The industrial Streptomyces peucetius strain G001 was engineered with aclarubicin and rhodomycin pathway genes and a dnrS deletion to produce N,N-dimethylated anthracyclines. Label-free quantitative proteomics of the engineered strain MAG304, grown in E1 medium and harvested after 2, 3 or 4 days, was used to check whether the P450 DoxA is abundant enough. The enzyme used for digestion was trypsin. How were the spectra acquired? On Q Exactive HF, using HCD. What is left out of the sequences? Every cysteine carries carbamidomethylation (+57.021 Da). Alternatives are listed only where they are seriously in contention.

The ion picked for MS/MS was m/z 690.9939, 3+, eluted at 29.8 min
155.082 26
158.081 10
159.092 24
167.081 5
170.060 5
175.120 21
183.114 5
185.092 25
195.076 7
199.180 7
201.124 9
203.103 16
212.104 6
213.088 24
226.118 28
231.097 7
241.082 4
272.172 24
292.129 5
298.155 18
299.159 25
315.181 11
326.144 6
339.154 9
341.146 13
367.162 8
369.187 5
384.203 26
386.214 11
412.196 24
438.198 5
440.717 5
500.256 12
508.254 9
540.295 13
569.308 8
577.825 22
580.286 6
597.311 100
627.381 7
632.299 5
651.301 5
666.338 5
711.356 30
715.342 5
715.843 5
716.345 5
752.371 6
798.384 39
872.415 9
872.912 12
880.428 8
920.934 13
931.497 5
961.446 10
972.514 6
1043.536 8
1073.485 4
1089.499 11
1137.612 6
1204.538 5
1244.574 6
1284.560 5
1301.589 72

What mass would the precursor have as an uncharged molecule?
The calculation (m/z − 1.00728) × 3 returns 2069.960 Da.

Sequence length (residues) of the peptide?
Number of residues: 18.

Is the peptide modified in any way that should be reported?
No modification to report.

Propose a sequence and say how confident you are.
* ETPGAWKPDQYSNPNNPR (confidence 0.99)

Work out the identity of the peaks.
{"int. PG": 155.082, "imm(W)": 159.092, "y(1)": 175.120, "a(2)": 203.103, "int. NP": 212.104, "b(2)-18": 213.088, "int. PGA": 226.118, "b(2)": 231.097, "y(2)": 272.172, "int. QY": 292.129, "y(5)^2": 299.159, "int. WK": 315.181, "int. NPN": 326.144, "int. PDQ": 341.146, "b(4)-18": 367.162, "y(3)-17": 369.187, "y(3)": 386.214, "int. PGAW": 412.196, "b(5)-18": 438.198, "y(4)": 500.256, "int. PGAWK": 540.295, "y(5)-17": 580.286, "y(5)": 597.311, "y(11)^2": 651.301, "y(6)": 711.356, "y(12)^2": 715.342, "y(12)^2+i": 715.843, "y(12)^2+2i": 716.345, "b(7)-18": 752.371, "y(7)": 798.384, "y(15)^2": 872.415, "y(15)^2+i": 872.912, "y(16)^2": 920.934, "y(8)": 961.446, "y(9)": 1089.499, "y(10)": 1204.538, "y(11)-17": 1284.560, "y(11)": 1301.589}

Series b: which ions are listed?
b2.

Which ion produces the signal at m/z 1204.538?
The ion y(10) gives the peak at m/z 1204.538; it corresponds to the last 10 residues (DQYSNPNNPR), charge 1+.

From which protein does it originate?
Cystathionine beta-synthase (OGH68_14155, A0ABY6I955), residues 138 to 155.

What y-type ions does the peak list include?
y1, y2, y3, y4, y5, y6, y7, y8, y9, y10, y11, y12, y15 and y16.